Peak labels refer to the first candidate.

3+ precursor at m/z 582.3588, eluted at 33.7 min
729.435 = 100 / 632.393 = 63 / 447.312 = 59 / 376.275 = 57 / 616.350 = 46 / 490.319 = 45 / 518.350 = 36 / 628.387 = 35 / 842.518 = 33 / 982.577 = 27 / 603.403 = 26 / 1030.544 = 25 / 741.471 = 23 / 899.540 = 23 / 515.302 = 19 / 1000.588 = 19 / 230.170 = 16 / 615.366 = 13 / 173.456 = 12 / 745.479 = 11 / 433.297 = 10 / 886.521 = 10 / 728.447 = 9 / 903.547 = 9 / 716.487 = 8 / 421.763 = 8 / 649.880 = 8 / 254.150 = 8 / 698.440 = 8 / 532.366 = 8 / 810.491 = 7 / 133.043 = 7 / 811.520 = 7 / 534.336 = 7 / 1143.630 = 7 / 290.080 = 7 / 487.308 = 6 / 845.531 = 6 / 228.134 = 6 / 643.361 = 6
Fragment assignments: int LN = 228.134 | cleaved tag = 230.170 | y(1) = 376.275 | y(2) = 447.312 | b(3) = 487.308 | y(3) = 518.350 | y(4)-NH3 = 615.366 | b(4) = 616.350 | y(4) = 632.393 | y(11)-NH3^2 = 649.880 | y(5)-NH3 = 728.447 | b(5) = 729.435 | y(5) = 745.479 | b(6) = 842.518 | y(7)-NH3 = 886.521 | b(7) = 899.540 | y(7) = 903.547 | b(8)-H2O = 982.577 | b(8) = 1000.588
ID: (+229.16)-SLGELIGTLNAAK(+229.16) (high)
PTMs: a TMT 6/10/11-plex tag on the N-terminus and a TMT 6/10/11-plex tag on K13 | Monoisotopic mass: 1744.0500 Da | Precursor mass error: +2.6 ppm | Explained intensity: 66% | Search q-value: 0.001 | Protein: Triosephosphate isomerase (TPI1, P60174) | Organism: Homo sapiens | Observed mass: 1744.055 Da | Peptide ends: one end was not made by the enzyme | Residues whose order the peaks leave open: S1-G3

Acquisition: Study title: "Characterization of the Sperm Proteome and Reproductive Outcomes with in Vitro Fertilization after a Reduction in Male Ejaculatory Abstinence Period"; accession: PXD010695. The sample analysed here came from Homo sapiens. The sample was digested using trypsin. Acquisition details: instrument Orbitrap Fusion, fragmentation HCD.